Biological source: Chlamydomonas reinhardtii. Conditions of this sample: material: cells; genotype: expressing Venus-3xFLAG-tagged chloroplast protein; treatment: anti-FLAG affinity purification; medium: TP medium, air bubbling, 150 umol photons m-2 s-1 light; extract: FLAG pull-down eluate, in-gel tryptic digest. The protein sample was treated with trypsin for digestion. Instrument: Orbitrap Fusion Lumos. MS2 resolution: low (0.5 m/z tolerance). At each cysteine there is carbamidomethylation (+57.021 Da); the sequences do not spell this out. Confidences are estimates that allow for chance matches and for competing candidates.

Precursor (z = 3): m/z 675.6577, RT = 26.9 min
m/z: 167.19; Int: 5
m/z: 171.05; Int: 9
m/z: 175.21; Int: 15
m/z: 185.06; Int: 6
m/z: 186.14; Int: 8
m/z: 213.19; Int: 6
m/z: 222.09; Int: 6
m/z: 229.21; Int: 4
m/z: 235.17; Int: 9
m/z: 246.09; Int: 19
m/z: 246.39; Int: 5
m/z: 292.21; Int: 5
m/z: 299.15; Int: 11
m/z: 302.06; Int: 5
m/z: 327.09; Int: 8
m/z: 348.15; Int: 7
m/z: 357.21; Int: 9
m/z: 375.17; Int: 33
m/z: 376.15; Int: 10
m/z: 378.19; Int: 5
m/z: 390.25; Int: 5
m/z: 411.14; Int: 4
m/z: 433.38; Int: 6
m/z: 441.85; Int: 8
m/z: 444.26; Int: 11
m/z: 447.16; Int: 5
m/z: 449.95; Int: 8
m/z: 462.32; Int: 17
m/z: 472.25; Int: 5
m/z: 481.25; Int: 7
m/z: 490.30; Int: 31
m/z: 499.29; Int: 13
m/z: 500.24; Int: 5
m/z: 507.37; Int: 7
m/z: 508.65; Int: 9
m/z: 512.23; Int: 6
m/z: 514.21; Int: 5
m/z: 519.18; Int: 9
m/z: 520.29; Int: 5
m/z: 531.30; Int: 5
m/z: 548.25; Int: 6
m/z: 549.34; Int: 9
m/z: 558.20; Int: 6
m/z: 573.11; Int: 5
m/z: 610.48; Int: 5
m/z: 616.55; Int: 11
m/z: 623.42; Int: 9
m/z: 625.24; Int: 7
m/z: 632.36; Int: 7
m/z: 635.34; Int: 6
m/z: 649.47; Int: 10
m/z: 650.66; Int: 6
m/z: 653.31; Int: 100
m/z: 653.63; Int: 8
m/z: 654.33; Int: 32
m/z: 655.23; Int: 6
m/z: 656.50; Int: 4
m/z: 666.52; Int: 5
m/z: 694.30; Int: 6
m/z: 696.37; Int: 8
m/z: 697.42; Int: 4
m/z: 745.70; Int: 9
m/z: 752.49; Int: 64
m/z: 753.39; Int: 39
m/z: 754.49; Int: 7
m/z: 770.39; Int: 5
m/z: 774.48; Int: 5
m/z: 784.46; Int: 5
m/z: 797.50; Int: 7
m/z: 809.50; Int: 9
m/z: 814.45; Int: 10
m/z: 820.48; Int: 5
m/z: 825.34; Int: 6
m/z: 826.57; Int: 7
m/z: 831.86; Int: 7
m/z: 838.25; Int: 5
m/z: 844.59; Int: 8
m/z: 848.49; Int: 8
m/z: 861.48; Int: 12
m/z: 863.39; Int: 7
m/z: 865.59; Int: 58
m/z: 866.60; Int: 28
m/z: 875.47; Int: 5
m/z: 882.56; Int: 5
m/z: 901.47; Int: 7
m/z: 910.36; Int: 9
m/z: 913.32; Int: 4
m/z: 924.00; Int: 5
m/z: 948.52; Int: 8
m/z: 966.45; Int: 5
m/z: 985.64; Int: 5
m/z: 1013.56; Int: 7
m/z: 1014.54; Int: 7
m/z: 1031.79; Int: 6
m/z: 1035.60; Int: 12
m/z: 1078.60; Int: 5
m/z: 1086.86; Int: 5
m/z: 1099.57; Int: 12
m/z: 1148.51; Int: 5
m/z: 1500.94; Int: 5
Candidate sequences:
* IGKYYATESM(+15.99)LVYDEAR | 99%
PTMs: oxidation on M10
Monoisotopic mass: 2023.9561 Da
Matched intensity: 50%
Bond coverage: 15 of 16
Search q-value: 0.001
Precursor neutral mass: 2023.951 Da
Stretches of unproven order: I1-G2
Ions assigned:
- b2, 171.05
- y1, 175.21
- y2-NH3, 229.21
- y2, 246.09
- b3, 299.15
- y3-H2O, 357.21
- y3, 375.17
- y3 isotope, 376.15
- b4-H2O, 444.26
- b4, 462.32
- y4-H2O, 472.25
- y4, 490.30
- b5, 625.24
- y5-H2O, 635.34
- y5, 653.31
- b6, 696.37
- b6 isotope, 697.42
- y6, 752.49
- y6 isotope, 753.39
- b7, 797.50
- y7-NH3, 848.49
- y7, 865.59
- y7 isotope, 866.60
- b9, 1013.56
- y9, 1099.57